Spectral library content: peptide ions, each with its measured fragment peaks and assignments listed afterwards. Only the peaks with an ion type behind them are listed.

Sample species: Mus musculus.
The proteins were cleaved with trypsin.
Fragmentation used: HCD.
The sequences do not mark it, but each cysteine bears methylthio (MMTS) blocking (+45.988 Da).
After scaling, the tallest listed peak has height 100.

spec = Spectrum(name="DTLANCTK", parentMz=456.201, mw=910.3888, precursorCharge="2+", masses=[74.061,84.081,86.097,129.102,130.086,147.113,189.087,217.082,383.191,511.201,582.239,695.320], heights=[6,12,100,17,9,16,17,8,7,6,16,8], annotation=["Imm-T","Imm-K-NH3","Imm-L/I","y1-H2O","y1-NH3","y1","a2","b2","b4-H2O","y4","y5","y6"])
Est. probability: 0.98

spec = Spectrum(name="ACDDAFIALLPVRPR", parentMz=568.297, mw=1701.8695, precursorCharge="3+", masses=[175.118,185.128,193.046,221.041,231.060,265.031,272.172,302.098,312.700,332.196,336.067,369.243,380.057,425.783,449.166,451.095,461.303,517.845,591.379,607.368,624.393,626.898,684.411,720.450,733.410,737.477,741.924,816.424,833.533,904.573,921.600,922.603], heights=[4,3,37,14,3,3,4,9,7,3,6,3,7,6,7,8,33,38,69,9,21,42,36,3,8,7,100,40,3,4,7,7], annotation=["y1","int. IA","a2","b2","int. DD","int. CD","y2","int. DDA","y5++","int. AFI","b3","y6++","int. CDD","y7++","int. DDAF","b4","y8++","y9++","y10++","y5-NH3","y5","y11++","y12++","y6-NH3","y13-NH3++","y6","y13++","y14++","y7-NH3","y8-NH3","y8","y8 isotope"])
Est. probability: 0.99

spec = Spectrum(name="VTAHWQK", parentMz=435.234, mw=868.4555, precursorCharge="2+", masses=[72.081,84.081,110.071,129.102,130.086,147.113,155.081,173.092,173.129,183.113,201.123,209.103,254.150,299.658,335.178,385.700,395.181,461.252,598.308,669.347,770.395], heights=[100,21,28,36,13,24,4,13,40,15,14,7,12,15,14,30,6,19,11,15,12], annotation=["Imm-V","Imm-K-NH3","Imm-H","y1-H2O","y1-NH3","y1","int. TA-H2O","int. TA","a2","b2-H2O","b2","int. AH","b3-H2O","y4++","y5++","y6++","int. AHW","y3","y4","y5","y6"])
Est. probability: 0.99

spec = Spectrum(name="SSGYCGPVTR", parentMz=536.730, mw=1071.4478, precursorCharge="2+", masses=[136.076,147.076,175.071,175.119,214.082,472.288,529.309,678.305,841.370,898.392], heights=[66,43,19,12,20,19,44,100,15,36], annotation=["Imm-Y","a2","b2","y1","b3-H2O","y4","y5","y6","y7","y8"])
Est. probability: 0.99

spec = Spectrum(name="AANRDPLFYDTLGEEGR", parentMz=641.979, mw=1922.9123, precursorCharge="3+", masses=[232.141,361.183,443.232,490.226,528.251,547.247,660.331,738.389,761.379,857.464,876.404,885.458,1021.450,1039.468,1048.523,1163.546,1186.531], heights=[15,10,11,11,8,100,26,50,27,9,36,71,14,23,23,13,8], annotation=["y2","y3","b8++","y4","b5","y5","y6","b7","y7","a8","y8","b8","y9-H2O","y9","b9","b10","y10"])
Est. probability: 0.99